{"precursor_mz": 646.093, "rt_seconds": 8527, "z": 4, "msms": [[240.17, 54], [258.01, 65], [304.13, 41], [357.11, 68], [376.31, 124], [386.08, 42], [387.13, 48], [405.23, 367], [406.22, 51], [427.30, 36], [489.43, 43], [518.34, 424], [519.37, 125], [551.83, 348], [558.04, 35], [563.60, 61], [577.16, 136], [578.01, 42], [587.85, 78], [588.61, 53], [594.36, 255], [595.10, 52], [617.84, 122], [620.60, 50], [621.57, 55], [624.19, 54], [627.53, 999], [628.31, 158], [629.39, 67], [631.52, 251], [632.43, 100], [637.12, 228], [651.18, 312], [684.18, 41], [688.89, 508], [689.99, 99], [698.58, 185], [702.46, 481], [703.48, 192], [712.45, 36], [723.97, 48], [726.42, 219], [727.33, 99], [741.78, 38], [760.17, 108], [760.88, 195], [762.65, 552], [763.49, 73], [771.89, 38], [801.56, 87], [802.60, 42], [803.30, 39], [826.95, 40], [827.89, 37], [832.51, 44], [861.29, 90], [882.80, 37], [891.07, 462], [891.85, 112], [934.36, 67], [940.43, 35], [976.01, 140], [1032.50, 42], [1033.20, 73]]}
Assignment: [TMT6plex]-NAVLEHMEELQEQVALLTER (prob. 99%)
Mods: a TMT 6/10/11-plex tag on the N-terminus | Intensity explained: 50% | Protein match: Formin-like protein 1 (FMNL1, O95466)
Peak annotations:
304.13 → y2+
405.23 → y3+
518.34 → y4+
631.52 → y5+
702.46 → y6+
801.56 → y7+
627.53 → b4+
698.58 → b10++
762.65 → b11++
826.95 → b12++
891.07 → b13++
940.43 → b14++
976.01 → b15++
1032.50 → b16++
406.22 → y3+ iso1
519.37 → y4+ iso1
632.43 → y5+ iso1
703.48 → y6+ iso1
802.60 → y7+ iso1

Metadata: Organism(s): Homo sapiens. Protease used: trypsin. Instrument: Orbitrap Fusion; fragmentation: CID. Fragments were measured at unit resolution, so match them within 0.5 m/z.